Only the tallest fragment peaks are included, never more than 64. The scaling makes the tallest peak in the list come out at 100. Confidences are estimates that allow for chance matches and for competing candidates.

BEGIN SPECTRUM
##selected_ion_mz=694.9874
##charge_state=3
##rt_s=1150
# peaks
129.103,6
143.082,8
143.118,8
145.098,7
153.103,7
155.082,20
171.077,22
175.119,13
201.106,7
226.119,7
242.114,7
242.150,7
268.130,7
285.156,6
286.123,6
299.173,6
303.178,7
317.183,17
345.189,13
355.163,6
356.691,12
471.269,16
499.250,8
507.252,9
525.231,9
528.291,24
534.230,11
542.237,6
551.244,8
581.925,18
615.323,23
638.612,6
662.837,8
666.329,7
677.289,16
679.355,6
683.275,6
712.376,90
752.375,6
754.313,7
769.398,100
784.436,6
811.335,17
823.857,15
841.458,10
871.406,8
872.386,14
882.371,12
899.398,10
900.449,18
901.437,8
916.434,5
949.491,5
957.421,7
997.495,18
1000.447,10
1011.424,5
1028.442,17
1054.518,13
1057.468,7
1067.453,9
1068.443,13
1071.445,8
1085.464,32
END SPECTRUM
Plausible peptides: not identified

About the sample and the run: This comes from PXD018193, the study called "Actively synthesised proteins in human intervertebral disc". The sample was taken from Homo sapiens. Recorded for this sample: material: nucleus pulposus; treatment: ex vivo explant culture with heavy arginine and lysine in hypoxia (1% oxygen); time: 7 days; medium: arginine- and lysine-free alpha-MEM with 10% dialysed FBS, Arg6 and Lys4. Digestion: trypsin. Spectra were acquired by HCD fragmentation; the instrument was Orbitrap Fusion Lumos.